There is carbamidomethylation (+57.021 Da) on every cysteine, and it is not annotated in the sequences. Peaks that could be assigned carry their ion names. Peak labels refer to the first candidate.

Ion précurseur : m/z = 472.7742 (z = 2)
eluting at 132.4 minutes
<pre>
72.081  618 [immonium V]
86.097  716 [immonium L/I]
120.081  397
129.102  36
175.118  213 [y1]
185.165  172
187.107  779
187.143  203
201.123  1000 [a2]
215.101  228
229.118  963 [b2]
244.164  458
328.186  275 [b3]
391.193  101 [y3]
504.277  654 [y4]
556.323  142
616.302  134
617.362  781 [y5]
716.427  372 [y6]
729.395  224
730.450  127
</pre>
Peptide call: DLVILTDR
Confidence in the match: 65%
Not ruled out: DLVLIESR (20%); DIVILTDR (10%)
Observed mass: 943.534 Da

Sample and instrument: The sample is from Pseudomonas putida KT2440. Experimental condition: strain: PaW85 (KT2440 isogenic); material: whole cells; genotype: rluA deletion; medium: M9 glucose + casamino acids; time: mid-log phase. The proteins had been digested by trypsin. Spectra from LTQ Orbitrap XL.